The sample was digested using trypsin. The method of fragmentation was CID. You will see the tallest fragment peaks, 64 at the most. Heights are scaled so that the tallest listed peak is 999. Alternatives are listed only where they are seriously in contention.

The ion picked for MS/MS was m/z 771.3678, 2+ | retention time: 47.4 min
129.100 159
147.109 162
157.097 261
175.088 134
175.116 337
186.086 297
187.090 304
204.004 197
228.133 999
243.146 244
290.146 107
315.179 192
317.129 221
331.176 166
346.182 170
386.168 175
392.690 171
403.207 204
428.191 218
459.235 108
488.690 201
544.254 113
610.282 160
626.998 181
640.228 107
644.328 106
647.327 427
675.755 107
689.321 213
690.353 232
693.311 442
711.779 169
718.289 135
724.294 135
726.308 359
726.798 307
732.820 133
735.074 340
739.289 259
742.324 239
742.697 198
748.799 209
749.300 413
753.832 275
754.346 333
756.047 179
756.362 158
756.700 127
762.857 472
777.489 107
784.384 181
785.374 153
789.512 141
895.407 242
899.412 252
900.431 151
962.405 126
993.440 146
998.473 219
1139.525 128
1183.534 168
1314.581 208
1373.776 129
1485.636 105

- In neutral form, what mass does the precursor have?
  First m/z − 1.00728, then × 2: 1540.721 Da.

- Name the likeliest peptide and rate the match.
  * GVAMNAVDHPFGGGGR: 0.99

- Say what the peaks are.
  {"157.097": "b2", "175.116": "y1", "228.133": "b3", "317.129": "AMN internal", "346.182": "y4", "392.690": "y8²⁺", "403.207": "y5", "544.254": "b6", "647.327": "y7", "693.311": "y14²⁺", "762.857": "prec-NH3²⁺", "784.384": "y8", "895.407": "b9", "899.412": "y9", "998.473": "y10", "1139.525": "b11", "1314.581": "y13"}

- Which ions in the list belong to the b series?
  b2, b3, b6, b9 and b11.

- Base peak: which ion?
  Peak m/z 228.133 -> b3: the first 3 residues (GVA), charge 1+.